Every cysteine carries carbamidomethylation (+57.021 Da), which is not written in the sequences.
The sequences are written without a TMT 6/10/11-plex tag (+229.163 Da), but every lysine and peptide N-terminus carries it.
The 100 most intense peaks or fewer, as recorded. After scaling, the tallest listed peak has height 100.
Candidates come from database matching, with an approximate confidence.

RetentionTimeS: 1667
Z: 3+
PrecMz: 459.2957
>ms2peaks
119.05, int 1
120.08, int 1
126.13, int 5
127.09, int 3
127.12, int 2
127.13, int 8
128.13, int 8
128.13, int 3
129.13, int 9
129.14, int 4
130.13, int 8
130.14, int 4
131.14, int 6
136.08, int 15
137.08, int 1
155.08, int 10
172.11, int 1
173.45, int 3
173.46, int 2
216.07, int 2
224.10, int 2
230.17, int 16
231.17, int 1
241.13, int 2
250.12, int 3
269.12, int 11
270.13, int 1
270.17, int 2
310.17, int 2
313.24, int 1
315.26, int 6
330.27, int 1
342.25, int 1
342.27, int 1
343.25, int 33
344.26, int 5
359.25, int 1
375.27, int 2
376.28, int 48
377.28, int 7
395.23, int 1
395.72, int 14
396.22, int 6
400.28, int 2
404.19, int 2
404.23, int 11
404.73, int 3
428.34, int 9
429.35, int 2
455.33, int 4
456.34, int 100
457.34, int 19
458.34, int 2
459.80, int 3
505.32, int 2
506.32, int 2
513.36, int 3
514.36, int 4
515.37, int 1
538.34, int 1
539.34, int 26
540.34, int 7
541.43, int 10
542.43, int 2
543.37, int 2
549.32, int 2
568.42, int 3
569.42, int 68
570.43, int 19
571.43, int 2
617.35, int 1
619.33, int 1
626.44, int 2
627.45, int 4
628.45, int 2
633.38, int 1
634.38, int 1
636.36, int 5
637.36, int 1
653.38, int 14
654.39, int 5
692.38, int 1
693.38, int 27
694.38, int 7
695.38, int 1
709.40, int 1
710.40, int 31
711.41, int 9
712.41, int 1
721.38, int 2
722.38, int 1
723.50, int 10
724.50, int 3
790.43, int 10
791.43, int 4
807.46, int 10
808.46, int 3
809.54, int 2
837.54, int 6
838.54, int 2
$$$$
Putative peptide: LLIPGNYK [confident]
Calculated monoisotopic mass: 1374.8641 Da
Share of listed intensity explained: 90%
Cleavages seen: 7 of 7
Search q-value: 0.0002
Source protein: Carboxypeptidase E (CPE, P16870)
Position in protein: 413-420
Protein's organism: Homo sapiens
Order not fixed by the main ion series: none
Peak identities: 126.13 = reporter ion, 127.09 = internal PG-CO, 127.12 = reporter ion, 127.13 = reporter ion, 128.13 = reporter ion, 128.13 = reporter ion, 129.13 = reporter ion, 129.14 = reporter ion, 130.13 = reporter ion, 130.14 = reporter ion, 131.14 = reporter ion, 136.08 = imm(Y), 137.08 = imm(Y) isotope, 155.08 = internal PG, 230.17 = cleaved tag, 231.17 = cleaved tag isotope, 269.12 = internal PGN, 270.13 = internal PGN isotope, 270.17 = y2++, 315.26 = a1, 343.25 = b1, 344.26 = b1 isotope, 359.25 = y1-NH3, 376.28 = y1, 377.28 = y1 isotope, 395.72 = y5-NH3++, 396.22 = y5-NH3++ isotope, 404.23 = y5++, 404.73 = y5++ isotope, 428.34 = a2, 429.35 = a2 isotope, 456.34 = b2, 457.34 = b2 isotope, 458.34 = b2 2nd isotope, 539.34 = y2, 540.34 = y2 isotope, 541.43 = a3, 542.43 = a3 isotope, 569.42 = b3, 570.43 = b3 isotope, 571.43 = b3 2nd isotope, 636.36 = y3-NH3, 637.36 = y3-NH3 isotope, 653.38 = y3, 654.39 = y3 isotope, 693.38 = y4-NH3, 694.38 = y4-NH3 isotope, 695.38 = y4-NH3 2nd isotope, 710.40 = y4, 711.41 = y4 isotope, 712.41 = y4 2nd isotope, 723.50 = b5, 724.50 = b5 isotope, 790.43 = y5-NH3, 791.43 = y5-NH3 isotope, 807.46 = y5, 808.46 = y5 isotope, 809.54 = a6, 837.54 = b6, 838.54 = b6 isotope

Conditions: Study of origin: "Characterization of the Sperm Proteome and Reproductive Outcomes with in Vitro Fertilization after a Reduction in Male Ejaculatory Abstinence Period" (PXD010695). Organism(s): Homo sapiens. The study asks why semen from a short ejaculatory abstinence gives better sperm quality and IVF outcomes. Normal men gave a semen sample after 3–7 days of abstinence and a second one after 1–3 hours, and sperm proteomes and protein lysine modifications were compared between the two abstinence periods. Recorded for this sample: material: sperm from semen; clinical group: normal. Protease for the digest: trypsin. Tandem mass spectra were obtained on Orbitrap Fusion by means of HCD fragmentation.